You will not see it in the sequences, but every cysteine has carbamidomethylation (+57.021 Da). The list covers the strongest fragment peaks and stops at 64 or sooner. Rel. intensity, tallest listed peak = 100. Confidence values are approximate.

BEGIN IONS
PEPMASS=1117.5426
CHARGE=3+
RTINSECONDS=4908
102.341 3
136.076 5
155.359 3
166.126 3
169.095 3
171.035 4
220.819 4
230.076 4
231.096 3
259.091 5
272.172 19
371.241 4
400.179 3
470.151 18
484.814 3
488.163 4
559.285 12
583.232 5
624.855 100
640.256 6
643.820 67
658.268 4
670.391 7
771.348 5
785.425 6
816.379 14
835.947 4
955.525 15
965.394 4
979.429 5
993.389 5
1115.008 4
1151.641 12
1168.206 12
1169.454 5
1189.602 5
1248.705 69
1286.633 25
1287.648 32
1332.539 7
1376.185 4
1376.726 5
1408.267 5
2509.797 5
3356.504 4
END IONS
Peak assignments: 670.391: y6; 785.425: y7 +D; 955.525: y9 +AV; 1151.641: y11 +PV; 1248.705: y12 +P; 624.855: y12^2; 259.091: b2 +EE; 488.163: b4 +ND; 658.268: b6 +LG; 771.348: b7 +L; 470.151: b4-H2O; 583.232: b5-H2O; 640.256: b6-H2O; 231.096: a2; 230.076: internal-ND; 400.179: internal-NDLG; 136.076: imm. Y
Peptide: EENDLGLFGYWQTEEYQPPVAVDGKVPRN (highly likely)
Elemental formula: C151H220N38O49
Error: +5.0 ppm
Intensity explained: 50%
Backbone bonds with an ion: 9 of 28
Protein's organism: Homo sapiens
Precursor neutral mass: 3349.606 Da
Order not fixed by the main ion series: N3-D4, L5-G6, F8-Q17, P19-V20, A21-V22, G24-N29

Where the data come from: This sample is of Homo sapiens origin. Fragmentation was done with HCD.